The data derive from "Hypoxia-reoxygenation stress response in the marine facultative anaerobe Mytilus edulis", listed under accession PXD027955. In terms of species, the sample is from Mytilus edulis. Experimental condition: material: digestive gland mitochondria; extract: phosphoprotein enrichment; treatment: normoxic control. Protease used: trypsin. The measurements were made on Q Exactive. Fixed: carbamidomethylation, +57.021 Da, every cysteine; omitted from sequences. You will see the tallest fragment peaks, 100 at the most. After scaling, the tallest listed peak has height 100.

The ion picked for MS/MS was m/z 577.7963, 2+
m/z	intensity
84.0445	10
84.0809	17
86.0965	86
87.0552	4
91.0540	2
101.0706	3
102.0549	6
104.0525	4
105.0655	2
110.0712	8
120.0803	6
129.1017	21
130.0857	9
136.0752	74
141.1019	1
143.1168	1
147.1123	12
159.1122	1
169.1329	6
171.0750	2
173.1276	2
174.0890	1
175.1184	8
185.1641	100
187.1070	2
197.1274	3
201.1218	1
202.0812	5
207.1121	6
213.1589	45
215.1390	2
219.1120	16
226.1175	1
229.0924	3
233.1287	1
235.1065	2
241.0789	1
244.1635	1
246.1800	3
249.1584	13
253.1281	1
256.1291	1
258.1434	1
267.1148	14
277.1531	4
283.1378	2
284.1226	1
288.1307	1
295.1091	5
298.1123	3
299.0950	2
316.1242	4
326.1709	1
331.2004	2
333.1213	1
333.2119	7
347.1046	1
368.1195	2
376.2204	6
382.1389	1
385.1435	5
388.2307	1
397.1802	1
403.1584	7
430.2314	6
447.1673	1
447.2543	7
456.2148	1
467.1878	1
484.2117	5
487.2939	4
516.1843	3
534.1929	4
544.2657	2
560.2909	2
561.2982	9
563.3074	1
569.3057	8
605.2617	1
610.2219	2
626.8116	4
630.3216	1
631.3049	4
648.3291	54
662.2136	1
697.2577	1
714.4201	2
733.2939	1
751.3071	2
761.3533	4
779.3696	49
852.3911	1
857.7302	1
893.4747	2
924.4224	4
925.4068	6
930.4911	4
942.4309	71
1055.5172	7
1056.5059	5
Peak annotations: y1+ +K 147.11, y2+ +V 246.18, y3+ +S 333.21, y4+ +N 447.25, y5+ +N 561.30, y6+ +S 648.33, y7+ +M 779.37, y8+ +Y 942.43, y9+ +L 1055.52, b2+ +VL 213.16, b3+ +Y 376.22, y1-H2O+ 129.10, y1-NH3+ 130.09, y4-NH3+ 430.23, y5-NH3+ 544.27, y6-H2O+ 630.32, y6-NH3+ 631.30, y7-H2O+ 761.35, y8-H2O+ 924.42, y8-NH3+ 925.41, a2+ 185.16, int. SV-CO 159.11, int. SV 187.11, int. SN 202.08, int. NN 229.09, int. LY-CO 249.16, int. YM-CO 267.11, int. LY 277.15, int. YM 295.11, int. SNN-H2O 298.11, int. SNN 316.12, int. MSN 333.12, int. YMS 382.14, int. SNNS 403.16, int. MSNN 447.17, Imm-K-NH3 84.08, Imm-L/I 86.10, Imm-N 87.06, Imm-M 104.05, Imm-Y 136.08
Likeliest peptide: VLYMSNNSVK, secure
Modified residues: none; Formula: C50H83N13O16S; Calculated mass: 1153.5801 Da; Precursor error: -1.8 ppm; Explained intensity: 80%; From protein: Dynein axonemal light chain 1 (MEDL_41695, A0A8S3TEB5); Protein positions: 120-129; Species: Mytilus edulis; Precursor neutral mass: 1153.578 Da; Residues whose order the peaks leave open: none